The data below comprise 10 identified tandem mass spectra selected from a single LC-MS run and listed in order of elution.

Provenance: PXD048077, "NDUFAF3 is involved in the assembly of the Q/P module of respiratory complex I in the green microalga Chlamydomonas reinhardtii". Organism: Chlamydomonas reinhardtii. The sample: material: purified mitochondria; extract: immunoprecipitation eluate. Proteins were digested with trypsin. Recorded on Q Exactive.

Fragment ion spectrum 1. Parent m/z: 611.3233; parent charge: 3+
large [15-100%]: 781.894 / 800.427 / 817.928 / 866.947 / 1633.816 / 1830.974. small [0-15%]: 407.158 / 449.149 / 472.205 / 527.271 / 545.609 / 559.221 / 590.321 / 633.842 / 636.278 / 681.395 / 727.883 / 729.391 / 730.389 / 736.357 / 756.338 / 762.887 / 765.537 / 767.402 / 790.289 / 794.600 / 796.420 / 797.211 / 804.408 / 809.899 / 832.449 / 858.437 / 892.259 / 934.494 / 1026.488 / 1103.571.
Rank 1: VVAYDQIDKAPEEKAR [0.90]
PTMs: none
Chemical formula: C80H130N22O27
Share of listed intensity explained: 45%
Annotation:
ion	m/z
y6	729.391
y7	800.427
y13^2	781.894
y14	1633.816
y15^2	866.947
b10	1103.571
y11-H2O^2	633.842
y15-NH3^2	858.437
internal YDQ	407.158
internal DQID	472.205

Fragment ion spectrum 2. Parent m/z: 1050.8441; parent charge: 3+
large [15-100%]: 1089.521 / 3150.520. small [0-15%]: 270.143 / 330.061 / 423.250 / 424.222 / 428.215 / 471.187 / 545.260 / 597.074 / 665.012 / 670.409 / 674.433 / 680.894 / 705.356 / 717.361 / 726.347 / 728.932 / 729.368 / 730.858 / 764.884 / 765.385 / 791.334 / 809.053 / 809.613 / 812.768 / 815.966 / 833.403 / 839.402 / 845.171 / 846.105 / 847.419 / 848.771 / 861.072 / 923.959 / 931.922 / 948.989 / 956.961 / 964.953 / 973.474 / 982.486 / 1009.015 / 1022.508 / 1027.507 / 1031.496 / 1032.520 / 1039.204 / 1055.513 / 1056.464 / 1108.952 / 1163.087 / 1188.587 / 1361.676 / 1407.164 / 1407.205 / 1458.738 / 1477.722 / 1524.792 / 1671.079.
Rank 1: TPAASPDADGDKQPVATAPATVPESASSSPATR [0.90]
PTMs: none
Chemical formula: C131H212N38O52
Share of listed intensity explained: 55%
Annotation:
ion	m/z
y7	705.356
y11	1089.521
y11^2	545.260
y12	1188.587
y15^2	729.368
y16^2	764.884
y20^2	948.989
y24^2	1163.087
b3	270.143
b5	428.215
b18^2	847.419
b22^2	1031.496
b21-NH3^2	973.474
b22-H2O^2	1022.508
precursor	3150.520
internal PAASP	424.222
y16^2 iso1	765.385

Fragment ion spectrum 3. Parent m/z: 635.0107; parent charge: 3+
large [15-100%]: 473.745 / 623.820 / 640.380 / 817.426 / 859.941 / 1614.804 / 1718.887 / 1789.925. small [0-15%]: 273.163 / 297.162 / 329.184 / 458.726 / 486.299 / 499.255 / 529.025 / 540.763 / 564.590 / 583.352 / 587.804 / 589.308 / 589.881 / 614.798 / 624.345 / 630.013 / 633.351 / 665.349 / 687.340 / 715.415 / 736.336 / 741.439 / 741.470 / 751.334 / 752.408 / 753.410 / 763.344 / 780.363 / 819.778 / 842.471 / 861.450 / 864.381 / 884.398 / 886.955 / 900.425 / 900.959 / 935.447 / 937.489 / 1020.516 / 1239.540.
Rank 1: IASQLQAHDPTTGPLTPR [0.90]
PTMs: none
Chemical formula: C82H135N25O27
Share of listed intensity explained: 58%
Annotation:
ion	m/z
y4	486.299
y5	583.352
y6	640.380
y7	741.439
y8	842.471
y14^2	752.408
y16	1718.887
y16^2	859.941
y17	1789.925
y11-NH3^2	587.804
y13-NH3^2	687.340
y17-NH3^2	886.955
b6-NH3	624.345
b9-H2O^2	473.745
b16-NH3	1614.804
internal SQL	329.184

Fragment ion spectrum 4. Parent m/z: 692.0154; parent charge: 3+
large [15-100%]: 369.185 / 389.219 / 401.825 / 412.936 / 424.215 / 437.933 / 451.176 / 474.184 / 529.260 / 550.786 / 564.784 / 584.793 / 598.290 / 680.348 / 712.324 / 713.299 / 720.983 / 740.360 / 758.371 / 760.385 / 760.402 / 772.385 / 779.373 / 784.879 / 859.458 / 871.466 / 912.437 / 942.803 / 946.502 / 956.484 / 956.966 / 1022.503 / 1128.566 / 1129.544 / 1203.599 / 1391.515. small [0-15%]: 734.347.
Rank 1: KDAVATGDIEGASVEELNQK [0.90]
PTMs: none
Chemical formula: C86H144N24O35
Share of listed intensity explained: 38%
Annotation:
ion	m/z
y3	389.219
y6	760.385
y7	859.458
y8	946.502
y11	1203.599
b8	758.371
b9	871.466
b11^2	529.260
b12	1128.566
b12^2	564.784
b8-H2O	740.360

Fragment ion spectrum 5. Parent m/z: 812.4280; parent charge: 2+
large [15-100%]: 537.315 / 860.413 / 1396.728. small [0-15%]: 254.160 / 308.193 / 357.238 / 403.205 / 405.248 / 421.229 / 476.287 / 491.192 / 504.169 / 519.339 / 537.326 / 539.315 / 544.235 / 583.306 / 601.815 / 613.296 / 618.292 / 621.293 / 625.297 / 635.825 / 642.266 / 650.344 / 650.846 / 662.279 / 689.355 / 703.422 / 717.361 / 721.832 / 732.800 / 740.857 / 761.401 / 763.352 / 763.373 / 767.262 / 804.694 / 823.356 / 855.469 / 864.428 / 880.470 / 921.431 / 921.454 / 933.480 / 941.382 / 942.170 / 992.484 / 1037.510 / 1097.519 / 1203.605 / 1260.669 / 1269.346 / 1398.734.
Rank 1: VQPPPIAGPDDPRPPA [0.90]
PTMs: none
Chemical formula: C73H114N20O22
Share of listed intensity explained: 41%
Annotation:
ion	m/z
y5	537.315
y8	864.428
y9	921.431
y10	992.484
y12^2	601.815
y13^2	650.344
y14	1396.728
b7	703.422
internal PPPIA	476.287
y13^2 iso1	650.846

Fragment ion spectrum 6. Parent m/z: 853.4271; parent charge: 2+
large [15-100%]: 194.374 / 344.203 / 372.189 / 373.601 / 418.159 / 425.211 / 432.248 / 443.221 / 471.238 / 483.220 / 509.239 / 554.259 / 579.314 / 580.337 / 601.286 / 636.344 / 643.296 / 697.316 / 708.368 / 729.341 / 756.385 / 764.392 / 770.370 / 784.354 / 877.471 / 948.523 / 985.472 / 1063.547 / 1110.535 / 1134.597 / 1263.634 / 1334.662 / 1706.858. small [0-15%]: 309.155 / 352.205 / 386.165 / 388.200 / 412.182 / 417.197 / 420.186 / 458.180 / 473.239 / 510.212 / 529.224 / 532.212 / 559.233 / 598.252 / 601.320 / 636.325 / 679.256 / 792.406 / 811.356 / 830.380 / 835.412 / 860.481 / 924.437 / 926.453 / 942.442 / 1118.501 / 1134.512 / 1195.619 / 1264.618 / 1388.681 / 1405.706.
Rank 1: GTAAAAEADALGAGFTPSK [0.99]
PTMs: none
Chemical formula: C73H116N20O27
Share of listed intensity explained: 48%
Annotation:
ion	m/z
y4	432.248
y5	579.314
y6	636.344
y8	764.392
y9	877.471
y10	948.523
y11	1063.547
y12	1134.597
y13	1263.634
y14	1334.662
y15	1405.706
b5	372.189
b6	443.221
b8	643.296
b11	942.442
y15-NH3	1388.681
b6-H2O	425.211
b7-H2O	554.259
b10-H2O	811.356
b11-H2O	924.437

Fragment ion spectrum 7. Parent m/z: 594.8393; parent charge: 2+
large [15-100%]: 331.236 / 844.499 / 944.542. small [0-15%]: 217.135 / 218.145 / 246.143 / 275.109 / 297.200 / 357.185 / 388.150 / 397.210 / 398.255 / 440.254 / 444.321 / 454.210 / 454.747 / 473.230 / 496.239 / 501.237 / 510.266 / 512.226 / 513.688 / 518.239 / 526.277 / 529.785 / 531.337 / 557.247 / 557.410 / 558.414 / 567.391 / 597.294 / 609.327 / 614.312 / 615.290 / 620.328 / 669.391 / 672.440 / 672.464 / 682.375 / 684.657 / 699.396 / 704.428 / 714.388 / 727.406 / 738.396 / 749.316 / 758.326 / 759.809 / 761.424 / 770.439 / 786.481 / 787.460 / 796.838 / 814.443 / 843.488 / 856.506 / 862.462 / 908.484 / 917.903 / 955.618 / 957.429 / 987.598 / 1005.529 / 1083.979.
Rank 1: MITGDNILIAK [0.99]
PTMs: none
Chemical formula: C52H93N13O16S
Share of listed intensity explained: 32%
Annotation:
ion	m/z
y3	331.236
y4	444.321
y5	557.410
y7	786.481
y8	843.488
y9	944.542
b5	518.239
a2	217.135
internal TGDN	388.150

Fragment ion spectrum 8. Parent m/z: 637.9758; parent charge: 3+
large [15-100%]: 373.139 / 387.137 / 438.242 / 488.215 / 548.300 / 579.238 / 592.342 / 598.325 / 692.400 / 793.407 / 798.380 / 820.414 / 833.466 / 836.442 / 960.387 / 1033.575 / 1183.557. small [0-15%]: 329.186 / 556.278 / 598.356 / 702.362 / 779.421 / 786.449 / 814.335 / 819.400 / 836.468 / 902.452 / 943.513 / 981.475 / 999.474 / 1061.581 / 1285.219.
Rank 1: MLDQQLSEMGSTLTTTR [0.90]
PTMs: none
Chemical formula: C77H134N22O30S2
Share of listed intensity explained: 30%
Annotation:
ion	m/z
y7	779.421
y8	836.442
y11	1183.557
b4	488.215
b7-H2O	798.380

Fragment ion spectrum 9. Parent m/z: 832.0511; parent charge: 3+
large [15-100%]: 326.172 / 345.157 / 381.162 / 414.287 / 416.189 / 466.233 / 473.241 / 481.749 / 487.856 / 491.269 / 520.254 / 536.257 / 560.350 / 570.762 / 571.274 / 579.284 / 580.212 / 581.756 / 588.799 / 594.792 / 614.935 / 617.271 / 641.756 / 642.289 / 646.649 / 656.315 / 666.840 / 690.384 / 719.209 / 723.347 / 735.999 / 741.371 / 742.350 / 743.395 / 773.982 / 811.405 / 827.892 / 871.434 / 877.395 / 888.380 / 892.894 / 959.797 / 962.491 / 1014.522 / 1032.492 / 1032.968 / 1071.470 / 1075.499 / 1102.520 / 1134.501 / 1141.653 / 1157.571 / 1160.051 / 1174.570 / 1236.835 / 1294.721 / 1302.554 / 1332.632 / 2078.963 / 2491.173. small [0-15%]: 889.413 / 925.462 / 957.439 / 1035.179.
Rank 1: SAWAPEVFNC[+57.0215]SAPDTGNMEVLAK [0.90]
PTMs: carbamidomethylation on C10
Chemical formula: C108H164N28O36S2
Share of listed intensity explained: 37%
Annotation:
ion	m/z
y6	690.384
y9	962.491
y9^2	481.749
y11	1174.570
y13	1332.632
y13^2	666.840
y16^2	877.395
y19	2078.963
y20^2	1075.499
b3	345.157
b4	416.189
b6	642.289
b7	741.371
y9-NH3^2	473.241
y11-NH3	1157.571
y11-NH3^2	579.284
b7-H2O	723.347
b12-H2O	1302.554
internal PEV	326.172

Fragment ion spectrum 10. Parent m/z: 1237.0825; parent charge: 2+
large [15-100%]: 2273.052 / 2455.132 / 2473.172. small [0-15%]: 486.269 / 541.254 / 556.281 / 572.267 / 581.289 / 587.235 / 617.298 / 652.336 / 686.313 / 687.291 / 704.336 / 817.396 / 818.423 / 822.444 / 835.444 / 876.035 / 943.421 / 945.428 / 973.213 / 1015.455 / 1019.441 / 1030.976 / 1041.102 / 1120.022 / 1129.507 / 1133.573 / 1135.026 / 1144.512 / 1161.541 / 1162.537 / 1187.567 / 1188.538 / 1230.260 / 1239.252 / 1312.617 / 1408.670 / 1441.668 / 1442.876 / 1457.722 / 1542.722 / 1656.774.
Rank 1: VTPDQYLNTEPFMDAVADTFAK [0.99]
PTMs: none
Chemical formula: C111H165N25O37S
Share of listed intensity explained: 63%
Annotation:
ion	m/z
y5	581.289
y6	652.336
y8	822.444
y12	1312.617
y13	1441.668
y14	1542.722
y15	1656.774
y18^2	1030.976
y20	2273.052
y21^2	1187.567
b5	541.254
b6	704.336
b7	817.396
b10	1161.541
b6-H2O	686.313
b6-NH3	687.291
b9-NH3	1015.455
b10-NH3	1144.512
precursor	2473.172
internal PDQYL	617.298